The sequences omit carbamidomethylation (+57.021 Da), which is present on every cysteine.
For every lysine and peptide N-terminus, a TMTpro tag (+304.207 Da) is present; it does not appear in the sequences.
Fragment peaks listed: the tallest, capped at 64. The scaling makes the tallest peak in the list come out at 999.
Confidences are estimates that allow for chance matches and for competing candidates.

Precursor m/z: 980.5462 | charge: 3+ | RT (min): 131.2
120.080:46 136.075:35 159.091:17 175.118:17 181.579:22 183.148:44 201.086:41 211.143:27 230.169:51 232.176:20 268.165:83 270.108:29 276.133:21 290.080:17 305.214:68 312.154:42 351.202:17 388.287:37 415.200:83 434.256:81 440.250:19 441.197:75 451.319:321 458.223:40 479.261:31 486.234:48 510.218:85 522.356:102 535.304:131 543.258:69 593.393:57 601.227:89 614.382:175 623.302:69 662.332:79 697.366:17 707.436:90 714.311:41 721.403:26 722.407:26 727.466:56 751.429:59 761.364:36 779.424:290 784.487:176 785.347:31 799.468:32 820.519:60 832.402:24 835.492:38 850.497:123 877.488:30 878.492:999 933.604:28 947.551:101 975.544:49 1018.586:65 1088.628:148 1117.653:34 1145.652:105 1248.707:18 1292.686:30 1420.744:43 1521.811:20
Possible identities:
1) ETPFVPIGM(ox)AGFAAIVAYGLYK (0.99)
Modified residues: oxidation on M9
Calculated monoisotopic mass: 2938.6164 Da
Intensity explained: 70%
Bond coverage: 16 of 21
Organism: Mus musculus
Residues the ladder does not order: P3-F4, A10-G11, F12-I15
Ion assignments: imm(F) 120.08, imm(Y) 136.08, PI-CO internal 183.15, PI internal 211.14, PIG internal 268.17, AGF internal 276.13, intact tag 305.21, PIGM(ox) internal 415.20, b1 434.26, y1 451.32, PIGM(ox)A internal 486.23, b2 535.30, PIGM(ox)AG internal 543.26, y2 614.38, y3 727.47, a4 751.43, b4 779.42, y4 784.49, a5 850.50, b5 878.49, y5 947.55, b6 975.54, y6 1018.59, b7 1088.63, y7 1117.65, b8 1145.65, b9 1292.69, b11 1420.74

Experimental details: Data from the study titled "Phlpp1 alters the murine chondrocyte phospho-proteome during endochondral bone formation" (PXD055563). Organism(s): Mus musculus. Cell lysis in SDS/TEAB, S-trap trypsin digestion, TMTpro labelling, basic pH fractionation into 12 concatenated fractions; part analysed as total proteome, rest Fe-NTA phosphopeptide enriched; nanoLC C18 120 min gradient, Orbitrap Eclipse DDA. Sample conditions: material: chondrocytes; extract: total protein (unenriched); fraction: 10. Proteins were cut into peptides with trypsin.